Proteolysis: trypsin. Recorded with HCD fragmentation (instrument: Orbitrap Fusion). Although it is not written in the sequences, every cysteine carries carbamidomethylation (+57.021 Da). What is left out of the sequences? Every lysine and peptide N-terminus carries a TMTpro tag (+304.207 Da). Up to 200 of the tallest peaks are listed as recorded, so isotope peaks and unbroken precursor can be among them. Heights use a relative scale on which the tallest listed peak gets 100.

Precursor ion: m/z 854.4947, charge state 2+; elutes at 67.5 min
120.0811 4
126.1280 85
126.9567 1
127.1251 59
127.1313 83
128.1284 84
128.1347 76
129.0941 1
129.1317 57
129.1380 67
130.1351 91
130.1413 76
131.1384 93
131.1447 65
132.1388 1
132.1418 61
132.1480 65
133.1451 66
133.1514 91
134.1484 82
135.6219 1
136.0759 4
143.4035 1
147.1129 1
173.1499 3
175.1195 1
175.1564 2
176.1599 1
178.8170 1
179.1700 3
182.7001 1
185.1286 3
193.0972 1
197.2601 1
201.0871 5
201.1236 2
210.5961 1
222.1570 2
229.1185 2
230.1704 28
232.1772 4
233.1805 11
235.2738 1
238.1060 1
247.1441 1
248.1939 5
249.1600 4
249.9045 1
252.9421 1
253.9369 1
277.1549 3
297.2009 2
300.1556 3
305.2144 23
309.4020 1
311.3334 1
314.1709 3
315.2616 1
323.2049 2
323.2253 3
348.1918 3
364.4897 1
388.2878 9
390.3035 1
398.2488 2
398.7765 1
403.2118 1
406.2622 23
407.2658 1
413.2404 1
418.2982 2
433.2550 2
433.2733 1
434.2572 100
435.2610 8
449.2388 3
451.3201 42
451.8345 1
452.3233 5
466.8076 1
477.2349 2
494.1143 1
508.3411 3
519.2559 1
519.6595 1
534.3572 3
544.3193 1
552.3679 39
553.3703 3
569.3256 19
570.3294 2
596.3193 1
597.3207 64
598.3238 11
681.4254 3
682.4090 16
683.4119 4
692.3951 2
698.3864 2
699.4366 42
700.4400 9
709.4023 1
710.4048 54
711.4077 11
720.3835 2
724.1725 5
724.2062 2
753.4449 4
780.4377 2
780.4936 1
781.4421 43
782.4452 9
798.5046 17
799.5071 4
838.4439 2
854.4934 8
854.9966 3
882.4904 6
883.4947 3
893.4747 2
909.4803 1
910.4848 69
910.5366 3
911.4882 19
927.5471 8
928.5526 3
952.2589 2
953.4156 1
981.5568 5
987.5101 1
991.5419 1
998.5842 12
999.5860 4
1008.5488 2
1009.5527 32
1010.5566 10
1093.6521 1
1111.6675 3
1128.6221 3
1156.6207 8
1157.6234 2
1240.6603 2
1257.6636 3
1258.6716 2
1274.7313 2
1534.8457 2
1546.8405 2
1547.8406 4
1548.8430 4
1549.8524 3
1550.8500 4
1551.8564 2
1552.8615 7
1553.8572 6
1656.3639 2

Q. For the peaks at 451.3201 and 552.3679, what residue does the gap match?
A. With a residue mass of 101.0477, threonine (T) matches the gap of 101.0478.

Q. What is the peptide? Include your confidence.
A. EYLAEVFTK [almost certain, 99%]

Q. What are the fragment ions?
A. [(434.2572, "b1"), (131.1384, "tag reporter"), (130.1351, "tag reporter"), (133.1514, "tag reporter"), (126.1280, "tag reporter"), (128.1284, "tag reporter"), (127.1313, "tag reporter"), (134.1484, "tag reporter"), (130.1413, "tag reporter"), (128.1347, "tag reporter"), (910.4848, "b5"), (129.1380, "tag reporter"), (133.1451, "tag reporter"), (132.1480, "tag reporter"), (131.1447, "tag reporter"), (597.3207, "b2"), (132.1418, "tag reporter"), (127.1251, "tag reporter"), (129.1317, "tag reporter"), (710.4048, "b3"), (781.4421, "b4"), (699.4366, "y3"), (451.3201, "y1"), (552.3679, "y2"), (1009.5527, "b6"), (406.2622, "a1"), (305.2144, "intact tag"), (569.3256, "a2"), (911.4882, "b5 M+1"), (798.5046, "y4"), (682.4090, "a3"), (998.5842, "y6"), (598.3238, "b2 M+1"), (711.4077, "b3 M+1"), (1010.5566, "b6 M+1"), (700.4400, "y3 M+1"), (782.4452, "b4 M+1"), (435.2610, "b1 M+1"), (1156.6207, "b7"), (927.5471, "y5"), (854.4934, "parent++"), (882.4904, "a5"), (981.5568, "y6-NH3"), (201.0871, "internal-AE"), (452.3233, "y1 M+1"), (120.0811, "Imm-F"), (136.0759, "Imm-Y"), (999.5860, "y6 M+1"), (753.4449, "a4"), (799.5071, "y4 M+1"), (683.4119, "a3 M+1"), (249.1600, "internal-YL-CO"), (854.9966, "parent++ M+1"), (314.1709, "internal-LAE"), (277.1549, "internal-YL"), (553.3703, "y2 M+1"), (1128.6221, "a7"), (534.3572, "y2-H2O"), (300.1556, "internal-AEV"), (681.4254, "y3-H2O"), (928.5526, "y5 M+1"), (348.1918, "internal-YLA"), (1111.6675, "y7"), (883.4947, "a5 M+1"), (185.1286, "internal-LA"), (1257.6636, "b8"), (1258.6716, "b8 M+1"), (1157.6234, "b7 M+1"), (1274.7313, "y8"), (477.2349, "internal-YLAE"), (570.3294, "a2 M+1"), (692.3951, "b3-H2O"), (229.1185, "internal-EV"), (201.1236, "internal-EV-CO"), (132.1388, "tag reporter"), (991.5419, "b6-H2O"), (413.2404, "internal-LAEV"), (780.4936, "y4-H2O"), (407.2658, "a1 M+1"), (1093.6521, "y7-H2O"), (247.1441, "internal-VF")]

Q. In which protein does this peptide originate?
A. ATP synthase subunit s, mitochondrial (Dmac2l, Q5XIM4), residues 180 to 188.

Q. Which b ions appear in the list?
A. b1, b2, b3, b4, b5, b6, b7 and b8.

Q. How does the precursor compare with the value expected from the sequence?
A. The theoretical value, m/z 854.4943, yields a relative error of +0.5 ppm.